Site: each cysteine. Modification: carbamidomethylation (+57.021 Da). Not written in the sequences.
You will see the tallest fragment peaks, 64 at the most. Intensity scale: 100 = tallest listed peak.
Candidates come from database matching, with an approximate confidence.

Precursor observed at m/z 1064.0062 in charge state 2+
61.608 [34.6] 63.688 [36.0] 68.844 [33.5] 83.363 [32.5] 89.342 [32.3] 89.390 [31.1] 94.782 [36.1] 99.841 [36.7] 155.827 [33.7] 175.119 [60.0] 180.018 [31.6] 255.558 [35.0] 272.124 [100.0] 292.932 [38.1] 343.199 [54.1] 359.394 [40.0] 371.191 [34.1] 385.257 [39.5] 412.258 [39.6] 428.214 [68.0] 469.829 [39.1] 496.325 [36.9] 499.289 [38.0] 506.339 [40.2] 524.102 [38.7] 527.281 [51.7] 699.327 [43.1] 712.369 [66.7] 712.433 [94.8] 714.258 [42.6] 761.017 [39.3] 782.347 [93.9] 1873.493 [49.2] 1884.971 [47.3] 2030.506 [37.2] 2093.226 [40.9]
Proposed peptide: GVDVGVDGSVAEFLPM(ox)FSER
P(correct): 90%
Formula: C93H143N23O32S | Calculated monoisotopic mass: 2125.9990 Da | Error: -0.6 ppm | Cleavages seen: 7 of 19 | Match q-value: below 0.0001 | Organism: Cryptococcus neoformans | Order not fixed by the main ion series: G1-D3, D7-G8, S9-L14, P15-E19
Fragment ions:
272.12  b3+
782.35  y6+
428.21  b5+
175.12  y1+
343.20  a4+
527.28  b6+
699.33  b8+
499.29  a6+
371.19  b4+

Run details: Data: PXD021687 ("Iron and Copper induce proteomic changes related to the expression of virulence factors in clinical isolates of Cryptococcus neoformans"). This one is from Cryptococcus neoformans VNI. Recorded for this sample: strain: clinical isolate 2807 (VNI); material: cytoplasmic protein extract of yeast cells; medium: minimal medium. Cleavage enzyme: trypsin. Instrument | Q Exactive HF.